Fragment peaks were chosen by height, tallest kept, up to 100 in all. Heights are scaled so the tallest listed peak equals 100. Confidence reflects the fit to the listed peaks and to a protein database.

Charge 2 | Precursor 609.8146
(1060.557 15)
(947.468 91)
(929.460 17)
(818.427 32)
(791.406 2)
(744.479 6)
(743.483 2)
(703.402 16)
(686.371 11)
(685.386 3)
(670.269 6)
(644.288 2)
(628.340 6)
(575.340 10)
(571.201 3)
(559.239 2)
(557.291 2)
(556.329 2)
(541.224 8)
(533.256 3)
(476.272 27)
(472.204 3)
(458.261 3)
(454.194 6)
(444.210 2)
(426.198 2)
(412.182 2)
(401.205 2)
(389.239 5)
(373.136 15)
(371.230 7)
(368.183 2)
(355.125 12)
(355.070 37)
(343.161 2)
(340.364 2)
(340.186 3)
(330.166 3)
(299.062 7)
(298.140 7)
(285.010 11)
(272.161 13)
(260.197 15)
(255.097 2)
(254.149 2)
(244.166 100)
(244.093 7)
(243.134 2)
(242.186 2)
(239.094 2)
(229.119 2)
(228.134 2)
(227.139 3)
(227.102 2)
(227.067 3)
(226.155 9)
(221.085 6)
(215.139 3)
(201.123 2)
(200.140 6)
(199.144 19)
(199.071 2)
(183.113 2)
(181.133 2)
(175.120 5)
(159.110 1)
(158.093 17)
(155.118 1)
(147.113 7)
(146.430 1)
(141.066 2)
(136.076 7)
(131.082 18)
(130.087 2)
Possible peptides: {"[Carbamidomethyl]-TLEDQVSELK": "85%"}
Formula: C51H87N13O21 | Precursor mass error: +0.6 ppm | Backbone bonds with an ion: 9 of 9 | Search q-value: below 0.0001 | Neutral mass: 1217.615 Da
Assigned peaks: 244.17 [a2], 947.47 [y8], 818.43 [y7], 476.27 [y4], 131.08 [a1], 929.46 [y8-H2O], 703.40 [y6], 1060.56 [y9], 260.20 [y2], 373.14 [internal EDQ], 272.16 [b2], 355.13 [internal EDQ-H2O], 686.37 [y6-NH3], 575.34 [y5], 371.23 [y3-H2O], 244.09 [internal DQ], 147.11 [y1], 200.14 [internal QV-CO], 389.24 [y3], 330.17 [internal SEL], 215.14 [internal LE-CO], 685.39 [y6-H2O], 458.26 [y4-H2O], 472.20 [internal EDQV], 644.29 [b5], 130.09 [y1-NH3], 343.16 [internal DQV], 243.13 [internal LE], 242.19 [y2-H2O], 401.21 [b3], 228.13 [internal QV], 444.21 [internal QVSE], 254.15 [b2-H2O]

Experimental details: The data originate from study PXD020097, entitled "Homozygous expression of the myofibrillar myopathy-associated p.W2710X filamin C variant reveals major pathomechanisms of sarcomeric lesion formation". organism=Mus musculus. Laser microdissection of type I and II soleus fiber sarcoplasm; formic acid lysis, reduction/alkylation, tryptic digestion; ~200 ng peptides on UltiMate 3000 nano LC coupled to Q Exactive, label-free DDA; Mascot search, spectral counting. Recorded for this sample: material: soleus muscle fiber sarcoplasm, laser-microdissected; extract: tryptic digest. Enzyme used for proteolysis: trypsin. Mass spectrometer: Q Exactive.